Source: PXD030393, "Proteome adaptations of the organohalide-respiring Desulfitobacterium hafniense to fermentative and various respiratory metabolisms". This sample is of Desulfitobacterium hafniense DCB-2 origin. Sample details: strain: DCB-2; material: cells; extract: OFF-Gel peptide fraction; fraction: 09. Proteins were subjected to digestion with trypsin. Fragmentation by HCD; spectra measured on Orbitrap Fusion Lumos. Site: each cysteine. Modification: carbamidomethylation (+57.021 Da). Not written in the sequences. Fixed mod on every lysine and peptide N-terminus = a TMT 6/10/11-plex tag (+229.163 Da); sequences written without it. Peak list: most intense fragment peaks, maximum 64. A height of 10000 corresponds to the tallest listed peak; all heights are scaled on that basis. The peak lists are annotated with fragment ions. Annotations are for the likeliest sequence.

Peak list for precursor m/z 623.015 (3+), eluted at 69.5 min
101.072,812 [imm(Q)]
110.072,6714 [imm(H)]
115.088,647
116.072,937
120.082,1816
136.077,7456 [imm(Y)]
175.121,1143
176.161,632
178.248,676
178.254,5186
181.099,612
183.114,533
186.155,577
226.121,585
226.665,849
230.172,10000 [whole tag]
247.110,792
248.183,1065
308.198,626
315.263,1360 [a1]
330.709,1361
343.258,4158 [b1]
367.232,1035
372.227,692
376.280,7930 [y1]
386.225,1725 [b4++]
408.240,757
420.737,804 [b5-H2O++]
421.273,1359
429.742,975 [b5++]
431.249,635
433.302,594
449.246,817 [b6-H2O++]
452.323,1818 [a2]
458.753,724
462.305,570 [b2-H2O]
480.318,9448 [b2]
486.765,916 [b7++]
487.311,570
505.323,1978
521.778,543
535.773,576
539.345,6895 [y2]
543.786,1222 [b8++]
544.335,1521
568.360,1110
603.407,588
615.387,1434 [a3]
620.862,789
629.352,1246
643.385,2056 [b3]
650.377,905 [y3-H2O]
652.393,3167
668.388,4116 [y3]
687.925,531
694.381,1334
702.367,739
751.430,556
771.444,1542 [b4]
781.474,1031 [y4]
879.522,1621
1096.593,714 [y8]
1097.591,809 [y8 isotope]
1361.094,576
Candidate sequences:
1. IHYQSGGNLEYK: very strong, 99%
Theoretical neutral mass: 1866.0041 Da; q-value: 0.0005; From protein: Prokaryotic membrane lipoprotein lipid attachment site profile (Dhaf_2195, B8FSL8); Position in protein: 372-383; Precursor neutral mass: 1866.023 Da